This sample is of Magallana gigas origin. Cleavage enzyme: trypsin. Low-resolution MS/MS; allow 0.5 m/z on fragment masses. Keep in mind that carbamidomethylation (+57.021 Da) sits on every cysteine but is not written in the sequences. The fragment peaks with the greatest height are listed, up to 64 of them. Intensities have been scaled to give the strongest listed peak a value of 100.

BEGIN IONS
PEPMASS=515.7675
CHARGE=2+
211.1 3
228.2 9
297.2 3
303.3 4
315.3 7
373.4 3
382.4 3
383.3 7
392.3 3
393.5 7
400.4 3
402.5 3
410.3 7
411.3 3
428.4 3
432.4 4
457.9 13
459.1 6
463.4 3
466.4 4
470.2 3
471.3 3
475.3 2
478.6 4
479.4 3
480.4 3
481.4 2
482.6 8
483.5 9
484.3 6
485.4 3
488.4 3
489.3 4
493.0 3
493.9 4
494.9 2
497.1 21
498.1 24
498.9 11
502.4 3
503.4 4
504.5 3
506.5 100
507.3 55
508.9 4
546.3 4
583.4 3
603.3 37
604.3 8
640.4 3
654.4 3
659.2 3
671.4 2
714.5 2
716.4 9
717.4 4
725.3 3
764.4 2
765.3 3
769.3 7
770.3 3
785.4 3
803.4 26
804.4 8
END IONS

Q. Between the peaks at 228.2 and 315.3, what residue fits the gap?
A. Difference 87.1, in line with serine (S) (residue mass 87.0).

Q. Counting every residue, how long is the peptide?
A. A total of 10 residues.

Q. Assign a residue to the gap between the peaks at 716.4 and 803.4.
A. The separation is 87.0, consistent with serine (S) at residue mass 87.0.

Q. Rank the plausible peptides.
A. LNSIGNEGAR
Confidence: 0.99

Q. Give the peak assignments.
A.
y3 303.3
y5 546.3
y6 603.3
y7 716.4
y8 803.4
b2 228.2
b3 315.3
b4 428.4
b2-NH3 211.1
b3-H2O 297.2
b4-H2O 410.3
prec-H2O++ 506.5
y6 13C 604.3
y7 13C 717.4
y8 13C 804.4

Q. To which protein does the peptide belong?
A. CARD domain-containing protein (A0A8W8M0A6), residues 476 to 485 (shared; other genes: 5).

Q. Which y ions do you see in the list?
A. y3, y5, y6, y7 and y8.

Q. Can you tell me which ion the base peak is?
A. Assignment for m/z 506.5: prec-H2O++, i.e. the whole peptide after loss of water.

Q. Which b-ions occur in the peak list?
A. b2, b3 and b4.